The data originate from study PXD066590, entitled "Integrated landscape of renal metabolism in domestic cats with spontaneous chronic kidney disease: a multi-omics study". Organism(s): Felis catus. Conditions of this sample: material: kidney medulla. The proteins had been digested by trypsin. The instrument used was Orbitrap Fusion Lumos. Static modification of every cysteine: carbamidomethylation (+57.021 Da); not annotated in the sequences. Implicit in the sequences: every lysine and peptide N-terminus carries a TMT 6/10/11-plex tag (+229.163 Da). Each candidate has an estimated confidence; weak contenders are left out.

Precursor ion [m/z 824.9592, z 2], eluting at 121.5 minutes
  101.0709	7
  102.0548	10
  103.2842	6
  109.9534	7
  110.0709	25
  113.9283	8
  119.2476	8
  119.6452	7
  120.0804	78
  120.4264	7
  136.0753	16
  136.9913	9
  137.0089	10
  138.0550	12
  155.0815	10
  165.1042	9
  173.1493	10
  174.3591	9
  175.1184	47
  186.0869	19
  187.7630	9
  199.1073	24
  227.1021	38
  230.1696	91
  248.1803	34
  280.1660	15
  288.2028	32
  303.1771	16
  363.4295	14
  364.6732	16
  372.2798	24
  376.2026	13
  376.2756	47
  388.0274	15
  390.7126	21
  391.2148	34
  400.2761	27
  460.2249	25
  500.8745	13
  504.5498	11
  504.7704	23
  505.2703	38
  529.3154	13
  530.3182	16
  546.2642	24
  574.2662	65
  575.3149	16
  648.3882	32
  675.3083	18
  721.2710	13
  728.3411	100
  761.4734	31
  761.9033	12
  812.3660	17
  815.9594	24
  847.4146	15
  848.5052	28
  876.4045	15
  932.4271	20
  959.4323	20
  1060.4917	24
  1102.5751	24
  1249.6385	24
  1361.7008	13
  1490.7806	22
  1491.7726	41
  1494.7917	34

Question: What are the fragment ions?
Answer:
m/z 175.1184: y1 +R
m/z 288.2028: y2 +I
m/z 575.3149: y5 +TGE
m/z 1102.5751: y10
m/z 1249.6385: y11 +F
m/z 400.2761: b2 +GL
m/z 648.3882: b4 +FT
m/z 761.4734: b5 +I
m/z 848.5052: b6 +S
m/z 1361.7008: b11
m/z 372.2798: a2
m/z 815.9594: parent-H2O²⁺
m/z 102.0548: imm. E
m/z 120.0804: imm. F
m/z 230.1696: whole tag

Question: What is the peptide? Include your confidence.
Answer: GLFTISPETGEIR
Estimated confidence: 99%
Not ruled out: nothing close

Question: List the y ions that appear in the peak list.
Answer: y1, y2, y5, y10 and y11.

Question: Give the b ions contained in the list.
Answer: b2, b4, b5, b6 and b11.

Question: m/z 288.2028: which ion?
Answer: That peak, m/z 288.2028, is y2: the last 2 residues (IR), charge 1+.